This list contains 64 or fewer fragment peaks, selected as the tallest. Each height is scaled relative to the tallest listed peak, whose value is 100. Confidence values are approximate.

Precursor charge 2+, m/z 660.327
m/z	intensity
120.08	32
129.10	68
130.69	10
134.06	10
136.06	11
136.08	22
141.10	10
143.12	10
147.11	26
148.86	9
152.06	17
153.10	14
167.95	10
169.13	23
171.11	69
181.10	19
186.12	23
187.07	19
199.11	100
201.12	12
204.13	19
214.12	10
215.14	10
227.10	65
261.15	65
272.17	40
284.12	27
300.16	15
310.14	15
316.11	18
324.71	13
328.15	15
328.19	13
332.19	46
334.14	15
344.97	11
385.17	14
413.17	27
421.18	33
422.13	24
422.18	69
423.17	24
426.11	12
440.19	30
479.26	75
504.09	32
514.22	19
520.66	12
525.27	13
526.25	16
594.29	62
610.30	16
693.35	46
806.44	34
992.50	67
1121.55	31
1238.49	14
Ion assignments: 199.11 = b_2 | 479.26 = y_5 | 171.11 = a_2 | 129.10 = y_1-18 | 992.50 = y_10 | 261.15 = y_3 | 227.10 = internal PE | 594.29 = y_6 | 693.35 = y_7 | 332.19 = y_4 | 806.44 = y_8 | 120.08 = imm(F) | 1121.55 = y_11 | 284.12 = internal PEG | 413.17 = internal PEGE | 147.11 = y_1 | 186.12 = y_2-18 | 187.07 = internal EG | 181.10 = b_2-18 | 204.13 = y_2 | 514.22 = b_5 | 316.11 = internal EGE | 526.25 = internal PEGEI | 334.14 = internal DFA | 300.16 = a_3 | 310.14 = b_3-18 | 328.15 = b_3 | 385.17 = b_4 | 328.19 = internal IVD
Possible identities:
1. TPEGEIVDFAGGK: confident, 99%
Modified residues: none
Monoisotopic mass: 1318.6405 Da
Explained intensity: 67%
Backbone bonds with an ion: 11 of 12
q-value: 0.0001
Peptide ends: one end was not made by the enzyme

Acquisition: Experimental condition: strain: CEA10; material: resting conidia. Peptides were generated by digestion with trypsin. Instrument of acquisition: Q Exactive.